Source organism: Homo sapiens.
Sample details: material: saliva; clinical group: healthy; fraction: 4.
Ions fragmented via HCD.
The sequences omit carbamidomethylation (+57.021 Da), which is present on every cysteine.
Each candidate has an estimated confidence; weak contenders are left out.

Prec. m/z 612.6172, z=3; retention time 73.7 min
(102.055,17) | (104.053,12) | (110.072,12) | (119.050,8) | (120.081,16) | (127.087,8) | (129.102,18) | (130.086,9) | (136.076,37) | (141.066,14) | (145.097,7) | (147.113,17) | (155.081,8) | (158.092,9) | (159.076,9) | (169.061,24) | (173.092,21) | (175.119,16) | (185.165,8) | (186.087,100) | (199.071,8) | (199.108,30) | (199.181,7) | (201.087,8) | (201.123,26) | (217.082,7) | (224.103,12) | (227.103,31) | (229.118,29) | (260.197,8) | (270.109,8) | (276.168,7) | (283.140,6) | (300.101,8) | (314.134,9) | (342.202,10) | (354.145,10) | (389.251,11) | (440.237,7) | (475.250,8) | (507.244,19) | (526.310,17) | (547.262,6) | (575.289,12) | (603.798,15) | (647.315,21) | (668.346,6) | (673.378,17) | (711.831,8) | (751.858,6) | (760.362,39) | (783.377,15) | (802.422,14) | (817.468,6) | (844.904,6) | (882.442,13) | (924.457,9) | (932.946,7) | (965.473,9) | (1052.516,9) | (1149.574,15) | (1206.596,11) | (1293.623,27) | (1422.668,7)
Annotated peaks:
| m/z | ion |
|---|---|
| 175.119 | y1 |
| 276.168 | y2 |
| 389.251 | y3 |
| 526.310 | y4 |
| 673.378 | y5 |
| 802.422 | y6 |
| 1052.516 | y8 |
| 1149.574 | y9 |
| 575.289 | y9^2+ |
| 1206.596 | y10 |
| 603.798 | y10^2+ |
| 1293.623 | y11 |
| 647.315 | y11^2+ |
| 1422.668 | y12 |
| 711.831 | y12^2+ |
| 760.362 | y13^2+ |
| 507.244 | y13^3+ |
| 186.087 | b2 |
| 169.061 | b2-17 |
| 300.101 | b3-17 |
| 158.092 | a2 |
| 127.087 | int(GP-28) |
| 155.081 | int(GP) |
| 199.071 | int(ES-18) |
| 199.108 | int(PE-28) |
| 217.082 | int(ES) |
| 227.103 | int(PE) |
| 314.134 | int(PES) |
| 102.055 | imm E |
| 104.053 | imm M |
| 110.072 | imm H |
| 120.081 | imm F |
| 136.076 | imm Y |
Match: ANMPESGPSYEFHLTR (prob. 99%)
Modified residues: none; Chemical formula: C80H118N22O26S; Monoisotopic mass: 1834.8308 Da; Explained intensity: 64%; From protein: ERO1-like protein alpha (ERO1A, Q96HE7); Residues: 422-437; Organism: Homo sapiens; Neutral mass: 1834.830 Da; Stretches of unproven order: A1-N2, S9-Y10